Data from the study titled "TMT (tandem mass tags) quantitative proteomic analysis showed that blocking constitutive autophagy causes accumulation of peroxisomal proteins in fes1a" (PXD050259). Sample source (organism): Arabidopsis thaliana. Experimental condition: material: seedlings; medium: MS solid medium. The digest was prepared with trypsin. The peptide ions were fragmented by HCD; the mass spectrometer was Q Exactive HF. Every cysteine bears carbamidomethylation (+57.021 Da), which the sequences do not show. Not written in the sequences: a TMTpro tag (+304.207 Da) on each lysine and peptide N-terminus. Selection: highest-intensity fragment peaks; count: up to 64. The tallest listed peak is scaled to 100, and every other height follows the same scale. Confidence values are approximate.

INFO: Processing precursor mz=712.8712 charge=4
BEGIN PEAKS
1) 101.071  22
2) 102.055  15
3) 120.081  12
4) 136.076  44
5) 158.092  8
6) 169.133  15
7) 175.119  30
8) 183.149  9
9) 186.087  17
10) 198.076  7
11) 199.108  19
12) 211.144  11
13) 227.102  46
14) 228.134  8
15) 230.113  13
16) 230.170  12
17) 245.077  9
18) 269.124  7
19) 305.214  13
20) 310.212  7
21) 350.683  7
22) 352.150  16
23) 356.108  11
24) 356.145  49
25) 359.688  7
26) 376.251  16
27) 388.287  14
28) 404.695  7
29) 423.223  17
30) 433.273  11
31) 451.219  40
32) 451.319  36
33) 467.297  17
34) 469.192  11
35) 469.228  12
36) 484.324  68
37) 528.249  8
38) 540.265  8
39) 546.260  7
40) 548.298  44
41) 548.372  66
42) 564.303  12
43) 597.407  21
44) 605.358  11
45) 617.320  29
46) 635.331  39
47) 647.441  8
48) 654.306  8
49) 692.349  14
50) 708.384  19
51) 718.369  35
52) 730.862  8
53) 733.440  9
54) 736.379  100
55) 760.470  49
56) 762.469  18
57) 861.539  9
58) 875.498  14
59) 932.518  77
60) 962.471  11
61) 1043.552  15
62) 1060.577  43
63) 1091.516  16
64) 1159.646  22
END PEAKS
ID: AGDSTPEELANATQVQGDYLPIVR, 99%
Modified residues: only the fixed ones | Theoretical neutral mass: 2847.4575 Da | Backbone bonds with an ion: 15 of 23 | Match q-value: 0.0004 | Order not fixed by the main ion series: P6-E7, L9-Q14, P21-V23
Interpreted peaks:
b5+ 736.379
y8+ 932.518
y4+ 484.324
y6+ 760.470
internal PEE 356.145
internal PE 227.102
b3+ 548.298
immonium Y 136.076
y9+ 1060.577
b4+ 635.331
b5-H2O+ 718.369
y1+ 175.119
b4-H2O+ 617.320
y10+ 1159.646
immonium Q 101.071
y5+ 597.407
a5+ 708.384
internal TP 199.108
internal AN 186.087
y4-NH3+ 467.297
b1+ 376.251
b8+ 1091.516
immonium E 102.055
y9-NH3+ 1043.552
y7+ 875.498
internal TQ 230.113
intact tag 305.214
internal PEEL 469.228
b7+ 962.471
b2+ 433.273
internal LP 211.144
internal LP-CO 183.149
internal PEELA 540.265
internal QV 228.134
y1-NH3+ 158.092
internal PEELAN 654.306
internal PIV 310.212